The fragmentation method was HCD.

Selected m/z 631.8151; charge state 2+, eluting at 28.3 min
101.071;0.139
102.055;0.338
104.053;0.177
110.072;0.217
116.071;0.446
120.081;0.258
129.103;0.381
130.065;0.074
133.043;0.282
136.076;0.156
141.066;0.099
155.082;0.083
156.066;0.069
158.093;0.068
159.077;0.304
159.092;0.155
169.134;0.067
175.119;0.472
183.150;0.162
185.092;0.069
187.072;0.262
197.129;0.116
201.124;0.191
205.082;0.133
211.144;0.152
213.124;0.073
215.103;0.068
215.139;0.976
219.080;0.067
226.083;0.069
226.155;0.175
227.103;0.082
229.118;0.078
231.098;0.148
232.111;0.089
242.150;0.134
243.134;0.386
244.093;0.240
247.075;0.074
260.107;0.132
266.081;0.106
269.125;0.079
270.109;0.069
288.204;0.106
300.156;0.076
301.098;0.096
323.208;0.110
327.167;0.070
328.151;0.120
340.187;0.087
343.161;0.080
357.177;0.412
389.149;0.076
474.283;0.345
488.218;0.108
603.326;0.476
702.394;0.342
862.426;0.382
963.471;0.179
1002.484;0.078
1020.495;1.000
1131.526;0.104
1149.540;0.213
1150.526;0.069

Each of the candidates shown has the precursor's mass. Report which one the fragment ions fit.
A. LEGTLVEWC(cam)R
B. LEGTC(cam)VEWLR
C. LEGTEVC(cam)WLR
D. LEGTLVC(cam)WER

B; LEGTC(cam)VEWLR. b and y ions with a match: 7 for A, 11 for B, 9 for C and 7 for D.

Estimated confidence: near certain, 99%
Annotation: 102.06 (imm. E), 133.04 (imm. C(cam)), 141.07 (internal GT-18), 158.09 (y1-17), 159.08 (internal GT), 159.09 (imm. W), 175.12 (y1), 187.07 (internal EG), 201.12 (internal VE-28), 215.14 (a2), 229.12 (internal VE), 232.11 (internal C(cam)V-28), 243.13 (b2), 260.11 (internal C(cam)V), 288.20 (y2), 300.16 (b3), 389.15 (internal C(cam)VE), 474.28 (y3), 603.33 (y4), 702.39 (y5), 862.43 (y6), 963.47 (y7), 1002.48 (y8-18), 1020.50 (y8), 1131.53 (y9-18), 1149.54 (y9)